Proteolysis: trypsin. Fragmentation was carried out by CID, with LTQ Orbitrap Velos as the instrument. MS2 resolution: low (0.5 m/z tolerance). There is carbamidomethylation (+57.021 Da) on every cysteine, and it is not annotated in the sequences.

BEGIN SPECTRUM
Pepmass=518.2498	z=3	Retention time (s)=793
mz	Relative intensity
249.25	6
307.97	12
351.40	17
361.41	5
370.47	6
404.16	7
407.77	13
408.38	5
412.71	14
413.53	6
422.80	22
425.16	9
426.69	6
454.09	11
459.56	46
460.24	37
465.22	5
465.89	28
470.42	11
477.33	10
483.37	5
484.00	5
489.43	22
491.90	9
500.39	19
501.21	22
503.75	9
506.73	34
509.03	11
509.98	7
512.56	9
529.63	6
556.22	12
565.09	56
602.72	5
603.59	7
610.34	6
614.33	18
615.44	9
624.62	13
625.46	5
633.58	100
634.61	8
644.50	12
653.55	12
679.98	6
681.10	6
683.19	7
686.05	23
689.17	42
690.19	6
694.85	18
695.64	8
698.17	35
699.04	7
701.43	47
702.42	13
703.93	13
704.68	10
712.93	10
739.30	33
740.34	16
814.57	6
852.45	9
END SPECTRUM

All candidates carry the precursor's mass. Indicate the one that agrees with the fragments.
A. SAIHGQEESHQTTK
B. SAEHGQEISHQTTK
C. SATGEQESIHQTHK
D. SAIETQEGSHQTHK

B. Number of matched b and y ions: 13 for A, 20 for B, 2 for C and 2 for D.

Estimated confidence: 0.99
Ions assigned: 477.33 -> y4 | 614.33 -> y5 | 307.97 -> y5++ | 701.43 -> y6 | 351.40 -> y6++ | 814.57 -> y7 | 407.77 -> y7++ | 565.09 -> y10++ | 633.58 -> y11++ | 422.80 -> y11+++ | 698.17 -> y12++ | 465.89 -> y12+++ | 489.43 -> y13+++ | 425.16 -> b4 | 610.34 -> b6 | 739.30 -> b7 | 852.45 -> b8 | 426.69 -> b8++ | 470.42 -> b9++ | 602.72 -> b11++ | 653.55 -> b12++ | 703.93 -> b13++ | 644.50 -> b12-H2O++ | 694.85 -> b13-H2O++ | 512.56 -> precursor-H2O+++ | 615.44 -> y5 isotope | 702.42 -> y6 isotope | 740.34 -> b7 isotope